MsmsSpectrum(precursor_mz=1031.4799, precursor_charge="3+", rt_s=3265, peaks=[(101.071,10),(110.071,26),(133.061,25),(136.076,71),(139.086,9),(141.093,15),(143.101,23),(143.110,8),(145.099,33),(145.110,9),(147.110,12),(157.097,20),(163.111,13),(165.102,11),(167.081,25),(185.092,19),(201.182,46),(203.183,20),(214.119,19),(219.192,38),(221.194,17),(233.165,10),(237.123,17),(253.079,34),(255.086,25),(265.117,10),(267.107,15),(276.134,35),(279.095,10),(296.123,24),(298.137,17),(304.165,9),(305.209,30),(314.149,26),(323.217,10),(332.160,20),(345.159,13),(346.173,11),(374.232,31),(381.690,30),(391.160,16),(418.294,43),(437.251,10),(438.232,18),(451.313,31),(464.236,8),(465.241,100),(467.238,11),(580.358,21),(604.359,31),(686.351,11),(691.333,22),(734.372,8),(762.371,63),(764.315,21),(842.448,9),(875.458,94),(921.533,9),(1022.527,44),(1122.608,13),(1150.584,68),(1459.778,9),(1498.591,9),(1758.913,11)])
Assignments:
133.061,y1+
296.123,y2+
764.315,y6+
1498.591,y13+
465.241,b1+
691.333,b3+
762.371,b4+
875.458,b5+
1022.527,b6+
1150.584,b7+
279.095,y2-NH3+
437.251,a1+
298.137,internal PEA
314.149,internal PSF-H2O
332.160,internal PSF
686.351,internal PEALFQ
101.071,Imm-Q
110.071,Imm-H
136.076,Imm-Y
305.209,cleaved tag
Peptide call: [iTRAQ8plex]-C[Carbamidomethyl]PEALFQPSFLGMESC[Carbamidomethyl]GIHETTYN
Match confidence: 0.90
Theoretical neutral mass: 3091.4032 Da
Bonds covered: 10 of 23
Observed mass: 3091.418 Da
Specificity: one end was not made by the enzyme

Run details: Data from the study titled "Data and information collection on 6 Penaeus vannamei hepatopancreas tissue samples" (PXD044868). The sample was taken from Penaeus vannamei. Recorded for this sample: material: hepatopancreas; treatment: white spot syndrome virus infection; time: 12 h post infection. Protein digestion was performed with trypsin. The measurements were made on Q Exactive HF.